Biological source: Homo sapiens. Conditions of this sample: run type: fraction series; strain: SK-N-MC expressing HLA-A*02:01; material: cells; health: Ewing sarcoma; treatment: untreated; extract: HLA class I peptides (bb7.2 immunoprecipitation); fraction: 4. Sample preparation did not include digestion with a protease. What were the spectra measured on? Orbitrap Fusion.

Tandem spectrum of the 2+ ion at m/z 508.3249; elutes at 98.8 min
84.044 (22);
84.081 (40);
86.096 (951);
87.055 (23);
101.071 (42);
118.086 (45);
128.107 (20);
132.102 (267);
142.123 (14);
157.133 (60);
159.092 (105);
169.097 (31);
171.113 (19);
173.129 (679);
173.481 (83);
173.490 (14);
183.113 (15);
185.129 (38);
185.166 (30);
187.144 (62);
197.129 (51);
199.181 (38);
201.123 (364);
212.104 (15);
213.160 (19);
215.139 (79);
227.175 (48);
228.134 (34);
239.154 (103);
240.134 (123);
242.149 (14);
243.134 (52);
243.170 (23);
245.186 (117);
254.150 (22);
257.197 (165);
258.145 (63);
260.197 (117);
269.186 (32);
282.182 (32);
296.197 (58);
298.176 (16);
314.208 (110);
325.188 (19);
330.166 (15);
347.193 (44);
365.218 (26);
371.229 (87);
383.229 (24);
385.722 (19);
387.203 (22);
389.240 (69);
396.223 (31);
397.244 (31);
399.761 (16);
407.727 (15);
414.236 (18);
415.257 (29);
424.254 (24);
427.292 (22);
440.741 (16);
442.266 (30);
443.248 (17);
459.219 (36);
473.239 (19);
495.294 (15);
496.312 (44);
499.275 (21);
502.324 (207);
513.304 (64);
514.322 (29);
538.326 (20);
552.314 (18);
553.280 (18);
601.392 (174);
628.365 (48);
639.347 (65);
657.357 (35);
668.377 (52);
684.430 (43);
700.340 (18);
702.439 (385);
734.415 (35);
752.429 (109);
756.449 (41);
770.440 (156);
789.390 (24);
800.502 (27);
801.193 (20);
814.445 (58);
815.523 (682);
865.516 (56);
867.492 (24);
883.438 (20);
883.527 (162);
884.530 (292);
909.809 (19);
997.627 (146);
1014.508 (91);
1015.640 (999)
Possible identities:
- SLLTVIEKL, 99%
Chemical formula: C47H86N10O14
Calculated monoisotopic mass: 1014.6325 Da
Precursor error: +2.7 ppm
Intensity explained: 67%
Protein: Zinc finger protein 507 (ZNF507, Q8TCN5)
Location: 586-594
Organism: Homo sapiens
Neutral mass: 1014.635 Da
Marked peaks:
y1: 132.102
y2: 260.197
y3: 389.240
y4: 502.324
y5: 601.392
y6: 702.439
y7: 815.523
b2: 201.123
b3: 314.208
b4: 415.257
b5: 514.322
b7: 756.449
y2-NH3: 243.170
y3-H2O: 371.229
y6-H2O: 684.430
b2-H2O: 183.113
b3-H2O: 296.197
b4-H2O: 397.244
b5-H2O: 496.312
a2: 173.129
precursor: 1015.640
internal VI-CO: 185.166
internal LT-CO: 187.144
internal LT-H2O: 197.129
internal LL-CO: 199.181
internal VI: 213.160
internal LT: 215.139
internal LL: 227.175
internal EK-H2O: 240.134
internal IE: 243.134
internal EK: 258.145
internal LLTV: 427.292
internal TVIE: 443.248
immonium E-H2O: 84.044
immonium K-NH3: 84.081
immonium L/I: 86.096
Another precursor seems to contribute: SIWPALTQV, charge 2, m/z 507.79; its peaks: y1 118.086, y3 347.193, b3 387.203, y6 628.365, b6 668.377, y7 814.445